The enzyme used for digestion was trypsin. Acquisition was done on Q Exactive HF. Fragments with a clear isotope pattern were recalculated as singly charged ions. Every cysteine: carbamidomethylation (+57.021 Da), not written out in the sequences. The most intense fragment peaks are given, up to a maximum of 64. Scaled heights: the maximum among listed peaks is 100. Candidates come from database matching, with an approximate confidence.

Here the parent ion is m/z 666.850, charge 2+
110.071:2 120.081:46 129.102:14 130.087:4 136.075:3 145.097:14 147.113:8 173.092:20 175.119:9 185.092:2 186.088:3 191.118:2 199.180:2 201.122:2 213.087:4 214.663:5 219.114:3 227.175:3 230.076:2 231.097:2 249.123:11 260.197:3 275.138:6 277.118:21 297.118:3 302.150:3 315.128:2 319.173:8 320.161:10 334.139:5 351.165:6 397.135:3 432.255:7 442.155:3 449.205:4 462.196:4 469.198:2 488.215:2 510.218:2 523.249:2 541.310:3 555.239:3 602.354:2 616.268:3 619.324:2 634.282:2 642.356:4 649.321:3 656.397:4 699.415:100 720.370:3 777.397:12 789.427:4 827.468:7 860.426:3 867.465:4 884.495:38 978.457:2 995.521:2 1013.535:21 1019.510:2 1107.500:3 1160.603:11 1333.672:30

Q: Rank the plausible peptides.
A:
#1 TAFEGQPGLLGSR (99%)

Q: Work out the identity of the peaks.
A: 120.08: immonium F, 145.10: a2, 173.09: b2, 175.12: y1, 186.09: int. GQ, 191.12: int. AF-CO, 199.18: int. LL-CO, 219.11: int. AF, 227.18: int. LL, 249.12: int. FE-CO, 277.12: int. FE, 297.12: int. EGQ-H2O, 302.15: b3-H2O, 315.13: int. EGQ, 319.17: y3, 320.16: b3, 334.14: int. FEG, 432.26: y4, 449.21: b4, 462.20: int. FEGQ, 488.22: b5-H2O, 602.35: y6, 616.27: b6-H2O, 634.28: b6, 699.42: y7, 827.47: y8, 867.47: y9-NH3, 884.50: y9, 995.52: y10-H2O, 1013.54: y10, 1160.60: y11